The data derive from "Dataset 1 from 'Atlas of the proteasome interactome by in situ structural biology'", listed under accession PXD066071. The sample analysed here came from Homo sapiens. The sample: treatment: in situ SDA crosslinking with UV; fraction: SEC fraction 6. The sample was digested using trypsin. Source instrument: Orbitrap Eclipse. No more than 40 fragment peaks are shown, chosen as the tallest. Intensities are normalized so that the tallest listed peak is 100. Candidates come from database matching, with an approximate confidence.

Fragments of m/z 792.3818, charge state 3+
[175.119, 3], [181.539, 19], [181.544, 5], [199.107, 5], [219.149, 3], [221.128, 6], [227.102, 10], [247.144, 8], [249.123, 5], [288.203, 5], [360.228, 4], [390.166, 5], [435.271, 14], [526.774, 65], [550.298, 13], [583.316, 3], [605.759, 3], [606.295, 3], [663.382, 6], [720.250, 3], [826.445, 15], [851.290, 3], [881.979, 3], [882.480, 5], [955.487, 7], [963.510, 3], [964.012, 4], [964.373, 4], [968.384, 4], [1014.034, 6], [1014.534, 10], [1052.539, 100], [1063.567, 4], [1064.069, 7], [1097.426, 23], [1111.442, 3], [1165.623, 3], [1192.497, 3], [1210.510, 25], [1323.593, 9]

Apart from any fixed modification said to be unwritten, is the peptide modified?
The answer is yes: carbamidomethylation on C7 and deamidation on N16.

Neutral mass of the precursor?
2374.124 Da, where the mass equals 3 times (m/z − 1.00728).

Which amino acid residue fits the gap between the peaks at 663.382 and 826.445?
The two peaks differ by 163.063; this matches tyrosine (Y), residue mass 163.063.

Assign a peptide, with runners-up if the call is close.
  VFIMDSC(cam)DELIPEYLN(deam)FIR [0.99]

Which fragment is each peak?
y1 175.119; int PE-CO 199.107; a2 219.149; int PE 227.102; b2 247.144; y2 288.203; b3 360.228; int PEY 390.166; y3 435.271; y8²⁺ 526.774; y4 550.298; y9²⁺ 583.316; b5 606.295; y5 663.382; y6 826.445; y7 955.487; b8 968.384; y8 1052.539; b9 1097.426; y9 1165.623; b10-H2O 1192.497; b10 1210.510; b11 1323.593

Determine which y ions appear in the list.
y1, y2, y3, y4, y5, y6, y7, y8 and y9.

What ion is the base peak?
That peak, m/z 1052.539, is y8: the last 8 residues (PEYLNFIR), charge 1+.